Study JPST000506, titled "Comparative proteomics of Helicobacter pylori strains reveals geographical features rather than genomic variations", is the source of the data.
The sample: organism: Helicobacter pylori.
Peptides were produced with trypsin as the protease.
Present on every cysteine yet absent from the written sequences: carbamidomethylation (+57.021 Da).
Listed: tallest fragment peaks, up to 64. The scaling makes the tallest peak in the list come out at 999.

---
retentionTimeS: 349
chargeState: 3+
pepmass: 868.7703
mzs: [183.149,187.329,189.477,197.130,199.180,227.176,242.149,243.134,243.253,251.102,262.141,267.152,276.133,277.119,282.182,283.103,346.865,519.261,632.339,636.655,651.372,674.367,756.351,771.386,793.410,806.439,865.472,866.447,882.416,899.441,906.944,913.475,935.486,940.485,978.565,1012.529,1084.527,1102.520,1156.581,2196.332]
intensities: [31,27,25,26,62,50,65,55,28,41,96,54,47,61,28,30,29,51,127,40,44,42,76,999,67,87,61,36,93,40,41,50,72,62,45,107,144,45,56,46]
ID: INTQTIRDFM[+15.9949]ENIIQPPISDDK
Estimated confidence: tentative
Alternatives: none
Measured neutral mass: 2603.289 Da
Fragment ions: y(2) = 262.141; y(7) = 771.386; y(8) = 899.441; y(9) = 1012.529; y(8)-NH3 = 882.416; int. II-CO = 199.180; int. II = 227.176; int. IQ = 242.149